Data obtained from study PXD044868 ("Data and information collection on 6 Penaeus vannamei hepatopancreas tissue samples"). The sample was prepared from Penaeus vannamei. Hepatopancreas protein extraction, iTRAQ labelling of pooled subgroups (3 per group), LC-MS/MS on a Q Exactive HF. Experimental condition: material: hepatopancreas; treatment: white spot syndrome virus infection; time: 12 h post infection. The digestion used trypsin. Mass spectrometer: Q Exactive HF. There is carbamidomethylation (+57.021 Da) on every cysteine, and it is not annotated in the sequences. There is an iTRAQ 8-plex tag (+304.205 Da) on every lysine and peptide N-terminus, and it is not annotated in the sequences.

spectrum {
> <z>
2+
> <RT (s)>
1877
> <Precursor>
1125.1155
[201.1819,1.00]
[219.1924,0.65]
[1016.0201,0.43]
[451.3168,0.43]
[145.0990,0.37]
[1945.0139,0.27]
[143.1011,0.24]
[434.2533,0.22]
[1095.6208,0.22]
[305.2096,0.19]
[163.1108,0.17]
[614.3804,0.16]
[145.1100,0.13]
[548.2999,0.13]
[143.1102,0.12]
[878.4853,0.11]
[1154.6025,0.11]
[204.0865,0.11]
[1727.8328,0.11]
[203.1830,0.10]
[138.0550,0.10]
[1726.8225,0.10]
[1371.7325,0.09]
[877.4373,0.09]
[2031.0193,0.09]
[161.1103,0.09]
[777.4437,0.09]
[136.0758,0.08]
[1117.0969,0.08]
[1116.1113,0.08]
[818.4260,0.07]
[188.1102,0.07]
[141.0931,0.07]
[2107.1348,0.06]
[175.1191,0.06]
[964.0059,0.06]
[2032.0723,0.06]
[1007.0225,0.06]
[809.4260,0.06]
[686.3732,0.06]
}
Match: ENKDFETYYK
How sure: 99%
Other contenders: -
Mods: only the fixed ones | Monoisotopic mass: 2248.2144 Da | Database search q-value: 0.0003 | Order taken from the database: K3-D4, F5-E6
Fragment assignments:
immonium Y: 136.0758
whole tag: 305.2096
b1: 434.2533
y1: 451.3168
b2: 548.2999
y2: 614.3804
b6 2+: 686.3732
y3: 777.4437
b8-H2O 2+: 809.4260
b8 2+: 818.4260
y4: 878.4853
b4: 1095.6208
precursor-H2O 2+: 1116.1113
y6: 1154.6025
b6: 1371.7325